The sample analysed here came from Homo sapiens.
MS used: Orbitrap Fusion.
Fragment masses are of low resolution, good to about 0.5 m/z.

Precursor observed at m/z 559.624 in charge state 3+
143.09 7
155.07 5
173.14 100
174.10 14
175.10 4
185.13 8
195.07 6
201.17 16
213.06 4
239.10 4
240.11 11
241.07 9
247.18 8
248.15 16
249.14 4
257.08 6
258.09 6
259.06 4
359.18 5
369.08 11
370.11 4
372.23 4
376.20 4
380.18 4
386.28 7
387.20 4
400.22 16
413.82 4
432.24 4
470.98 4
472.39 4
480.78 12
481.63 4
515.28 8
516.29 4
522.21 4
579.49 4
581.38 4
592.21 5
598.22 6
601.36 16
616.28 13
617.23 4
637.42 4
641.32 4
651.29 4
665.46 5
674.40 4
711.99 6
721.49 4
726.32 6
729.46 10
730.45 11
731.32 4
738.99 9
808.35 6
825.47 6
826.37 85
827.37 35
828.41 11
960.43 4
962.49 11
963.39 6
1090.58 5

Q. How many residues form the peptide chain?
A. 14 amino acid residues.

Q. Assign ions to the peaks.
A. 185.13 [y1+ +R(+10)] | 400.22 [y3+ +SQ] | 515.28 [y4+ +D] | 616.28 [y5+ +T] | 729.46 [y6+ +L] | 826.37 [y7+ +P] | 413.82 [y7++] | 962.49 [y8+ +K(+8)] | 1090.58 [y9+ +Q] | 738.99 [y12++ +EEQ] | 201.17 [b2+ +SI] | 173.14 [a2+] | 617.23 [y5+ 13C] | 827.37 [y7+ 13C] | 963.39 [y8+ 13C]

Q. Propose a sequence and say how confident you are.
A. SIEEQQK(+8)PLTDSQR(+10) (confidence 0.99)